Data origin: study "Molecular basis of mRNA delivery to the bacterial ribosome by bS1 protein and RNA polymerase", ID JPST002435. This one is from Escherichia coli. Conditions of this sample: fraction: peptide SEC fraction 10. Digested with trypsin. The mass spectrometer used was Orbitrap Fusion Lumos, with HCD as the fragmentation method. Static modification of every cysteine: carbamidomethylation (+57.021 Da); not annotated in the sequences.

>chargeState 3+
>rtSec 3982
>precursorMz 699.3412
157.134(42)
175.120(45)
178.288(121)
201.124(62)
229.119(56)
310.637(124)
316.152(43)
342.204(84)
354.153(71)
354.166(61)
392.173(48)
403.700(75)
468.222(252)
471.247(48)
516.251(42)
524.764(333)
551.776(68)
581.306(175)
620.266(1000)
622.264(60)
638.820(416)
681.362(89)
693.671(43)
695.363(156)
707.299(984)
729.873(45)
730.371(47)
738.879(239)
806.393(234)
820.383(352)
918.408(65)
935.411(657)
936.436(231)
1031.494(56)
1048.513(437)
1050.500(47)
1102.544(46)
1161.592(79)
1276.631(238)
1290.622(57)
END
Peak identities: 175.120 y1+, 201.124 int. IS, 229.119 int. VE, 310.637 y5++, 316.152 int. DIS, 342.204 int. VEI, 354.153 y6++, 354.166 b7++, 392.173 y3+, 403.700 b8++, 468.222 b9++, 471.247 int. EIID, 516.251 b10-NH3++, 524.764 b10++, 581.306 b11++, 620.266 y5+, 638.820 b12++, 693.671 precursor-NH3+++, 695.363 b13++, 707.299 y6+, 729.873 b14-H2O++, 730.371 b14-NH3++, 738.879 b14++, 806.393 b8+, 820.383 y7+, 918.408 b9-NH3+, 935.411 y8+, 1031.494 b10-NH3+, 1048.513 b10+, 1276.631 b12+, 1290.622 y11+
Putative IDs:
1. NHLNGNGVEIIDISPMGCR 0.99
Modified residues: only the fixed ones
Monoisotopic mass: 2094.9939 Da
Share of listed intensity explained: 89%
Bond coverage: 10 of 18
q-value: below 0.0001
Source protein: S-ribosylhomocysteine lyase (luxS, Q8X902)
Organism: Escherichia coli
Precursor neutral mass: 2095.002 Da